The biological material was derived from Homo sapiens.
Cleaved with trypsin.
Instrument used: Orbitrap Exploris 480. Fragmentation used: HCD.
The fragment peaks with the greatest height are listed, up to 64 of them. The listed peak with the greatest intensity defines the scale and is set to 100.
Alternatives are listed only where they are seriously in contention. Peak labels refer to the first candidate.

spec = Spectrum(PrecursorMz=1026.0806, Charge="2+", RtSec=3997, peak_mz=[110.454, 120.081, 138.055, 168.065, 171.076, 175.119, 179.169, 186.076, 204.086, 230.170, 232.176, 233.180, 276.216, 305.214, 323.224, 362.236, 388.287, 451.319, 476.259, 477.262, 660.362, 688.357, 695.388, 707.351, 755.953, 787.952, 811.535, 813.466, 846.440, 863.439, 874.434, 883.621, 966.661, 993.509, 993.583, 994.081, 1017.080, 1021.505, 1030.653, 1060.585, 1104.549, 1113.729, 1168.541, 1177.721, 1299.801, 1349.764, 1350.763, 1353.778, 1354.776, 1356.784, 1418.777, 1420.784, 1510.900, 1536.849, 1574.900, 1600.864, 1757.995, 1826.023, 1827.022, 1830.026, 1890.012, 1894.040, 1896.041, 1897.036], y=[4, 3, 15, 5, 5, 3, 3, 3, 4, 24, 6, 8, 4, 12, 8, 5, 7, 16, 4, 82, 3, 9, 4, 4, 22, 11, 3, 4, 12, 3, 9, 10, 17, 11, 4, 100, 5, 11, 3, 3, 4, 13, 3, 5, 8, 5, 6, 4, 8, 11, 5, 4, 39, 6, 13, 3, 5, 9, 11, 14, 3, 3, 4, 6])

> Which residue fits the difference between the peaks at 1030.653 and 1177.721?
Peak-to-peak difference 147.068; matches phenylalanine (F), residue mass 147.068.

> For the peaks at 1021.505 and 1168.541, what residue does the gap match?
The distance between the peaks is 147.036, which fits the residue mass of methionine (M) with oxidation, 147.035.

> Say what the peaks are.
120.08 → imm(F)
305.21 → tag ion
362.24 → b1
451.32 → y1
477.26 → b2
660.36 → a4
688.36 → b4
755.95 → y7-64^2
787.95 → y7^2
846.44 → a5
874.43 → b5
883.62 → y2
966.66 → y3-64
993.51 → a6
994.08 → parent-64^2
1017.08 → parent-18^2
1021.51 → b6
1030.65 → y3
1104.55 → b7-64
1113.73 → y4-64
1168.54 → b7
1177.72 → y4
1299.80 → y5-64
1510.90 → y7-64
1536.85 → b8-64
1574.90 → y7

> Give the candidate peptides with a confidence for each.
[TMTpro]-GDPNWFM[Oxidation]K[TMTpro]K[TMTpro], probability 0.99

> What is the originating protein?
Transgelin (TAGLN, Q01995), residues 147 to 155.

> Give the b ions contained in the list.
b1, b2, b4, b5, b6 and b7.

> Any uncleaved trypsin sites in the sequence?
Count: 1. Location: after K8.